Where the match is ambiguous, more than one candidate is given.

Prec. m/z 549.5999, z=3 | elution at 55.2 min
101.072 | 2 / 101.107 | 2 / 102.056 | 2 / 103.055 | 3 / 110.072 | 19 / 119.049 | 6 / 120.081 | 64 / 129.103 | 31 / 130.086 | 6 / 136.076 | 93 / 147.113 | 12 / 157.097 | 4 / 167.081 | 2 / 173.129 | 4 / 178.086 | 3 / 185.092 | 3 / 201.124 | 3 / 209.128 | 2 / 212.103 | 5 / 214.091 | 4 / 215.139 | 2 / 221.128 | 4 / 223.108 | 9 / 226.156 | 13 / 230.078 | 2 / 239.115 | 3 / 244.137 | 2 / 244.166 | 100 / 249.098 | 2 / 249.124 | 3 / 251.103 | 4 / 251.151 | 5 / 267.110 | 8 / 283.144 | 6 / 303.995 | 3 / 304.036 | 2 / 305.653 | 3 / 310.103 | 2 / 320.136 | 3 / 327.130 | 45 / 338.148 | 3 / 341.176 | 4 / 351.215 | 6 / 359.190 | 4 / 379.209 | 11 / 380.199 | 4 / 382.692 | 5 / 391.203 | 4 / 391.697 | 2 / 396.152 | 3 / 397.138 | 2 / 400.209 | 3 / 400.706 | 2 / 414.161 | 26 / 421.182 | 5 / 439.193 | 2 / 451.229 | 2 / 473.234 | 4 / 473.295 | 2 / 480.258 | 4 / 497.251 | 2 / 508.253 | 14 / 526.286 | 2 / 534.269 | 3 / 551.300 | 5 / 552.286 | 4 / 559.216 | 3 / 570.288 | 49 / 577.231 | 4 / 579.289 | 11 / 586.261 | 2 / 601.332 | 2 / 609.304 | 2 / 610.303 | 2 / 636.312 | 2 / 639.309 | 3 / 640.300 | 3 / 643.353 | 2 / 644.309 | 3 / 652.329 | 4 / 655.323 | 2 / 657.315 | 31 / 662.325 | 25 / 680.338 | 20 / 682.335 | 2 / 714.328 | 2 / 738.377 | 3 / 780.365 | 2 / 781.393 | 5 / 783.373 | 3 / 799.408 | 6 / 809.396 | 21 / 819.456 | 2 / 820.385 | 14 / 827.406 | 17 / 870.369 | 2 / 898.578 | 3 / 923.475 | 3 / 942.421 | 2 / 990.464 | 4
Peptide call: GALHEATFYSPNDPK - near certain
Modifications: none; Formula: C74H107N19O24; Calculated monoisotopic mass: 1645.7736 Da; Precursor mass error: +2.6 ppm; Explained intensity: 83%; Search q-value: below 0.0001; Protein's organism: Helicobacter cinaedi; Order not shown by the fragments: G1-H4
Peak identities: 244.166 y2, 136.076 immonium Y, 120.081 immonium F, 570.288 y5, 327.130 internal PND, 129.103 y1-H2O, 657.315 y6, 414.161 internal SPND, 662.325 b7-H2O, 809.396 b8-H2O, 680.338 b7, 110.072 immonium H, 827.406 b8, 508.253 b5, 820.385 y7, 226.156 y2-H2O, 147.113 y1, 579.289 b6, 379.209 b4, 223.108 internal YS-CO, 267.110 internal HE, 351.215 a4, 130.086 y1-NH3, 799.408 a8, 212.103 internal PN, 251.151 internal LH, 359.190 y3, 480.258 a5, 221.128 internal TF-CO, 473.234 y4, 990.464 b9, 251.103 internal YS, 157.097 internal SP-CO, 552.286 y5-H2O, 185.092 internal SP, 320.136 internal HEA-H2O, 239.115 internal HE-CO, 338.148 internal HEA, 639.309 y6-H2O, 640.300 y6-NH3, 249.124 internal TF, 101.072 a2, 451.229 internal ALHE, 249.098 internal HE-H2O, 101.107 immonium K, 230.078 internal ND, 439.193 internal HEAT, 167.081 internal SP-H2O, 102.056 immonium E

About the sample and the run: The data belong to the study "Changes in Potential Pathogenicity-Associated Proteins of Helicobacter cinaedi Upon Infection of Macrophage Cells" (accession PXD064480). Origin (species): Helicobacter cinaedi CCUG 18818 = ATCC BAA-847. Conditions of this sample: strain: ATCC BAA-847. The peptides come from proteins digested with trypsin. Source instrument: Q Exactive HF.